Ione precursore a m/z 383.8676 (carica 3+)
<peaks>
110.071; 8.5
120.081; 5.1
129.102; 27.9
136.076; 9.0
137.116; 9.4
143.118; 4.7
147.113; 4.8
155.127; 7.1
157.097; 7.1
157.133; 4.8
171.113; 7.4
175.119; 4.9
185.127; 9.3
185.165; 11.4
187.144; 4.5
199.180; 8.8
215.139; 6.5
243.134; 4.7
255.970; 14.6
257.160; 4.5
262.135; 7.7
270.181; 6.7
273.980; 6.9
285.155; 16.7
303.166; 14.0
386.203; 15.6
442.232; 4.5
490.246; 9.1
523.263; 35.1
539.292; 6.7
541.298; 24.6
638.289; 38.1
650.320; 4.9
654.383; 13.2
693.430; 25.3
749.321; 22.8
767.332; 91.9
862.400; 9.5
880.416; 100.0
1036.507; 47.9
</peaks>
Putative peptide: LGVIEDHSNR[Label:13C(6)15N(4)] 99%
Modifications: a heavy SILAC label on R10
Chemical formula: C41[13C]6H78N12[15N]4O17
Precursor mass error: -0.3 ppm
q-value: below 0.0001
Residues whose order the peaks leave open: S8-N9
Peak assignments:
<peaks>
110.071; 8.5 = imm. H
120.081; 5.1 = ?
129.102; 27.9 = internal GV-28
136.076; 9.0 = ?
137.116; 9.4 = ?
143.118; 4.7 = a2
147.113; 4.8 = ?
155.127; 7.1 = ?
157.097; 7.1 = internal GV
157.133; 4.8 = ?
171.113; 7.4 = b2
175.119; 4.9 = ?
185.127; 9.3 = y1
185.165; 11.4 = ?
187.144; 4.5 = ?
199.180; 8.8 = ?
215.139; 6.5 = internal IE-28
243.134; 4.7 = internal IE
255.970; 14.6 = ?
257.160; 4.5 = ?
262.135; 7.7 = y4^2
270.181; 6.7 = b3
273.980; 6.9 = ?
285.155; 16.7 = ?
303.166; 14.0 = ?
386.203; 15.6 = y3
442.232; 4.5 = ?
490.246; 9.1 = y8^2
523.263; 35.1 = y4
539.292; 6.7 = ?
541.298; 24.6 = ?
638.289; 38.1 = y5
650.320; 4.9 = ?
654.383; 13.2 = ?
693.430; 25.3 = ?
749.321; 22.8 = y6-18
767.332; 91.9 = y6
862.400; 9.5 = y7-18
880.416; 100.0 = y7
1036.507; 47.9 = y9
</peaks>

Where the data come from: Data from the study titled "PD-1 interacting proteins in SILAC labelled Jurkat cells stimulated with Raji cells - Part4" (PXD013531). The specimen is from Homo sapiens. Digestion protease: trypsin. The instrument in this experiment was Orbitrap Fusion Lumos. Note that fragments of known charge are reported as if singly charged.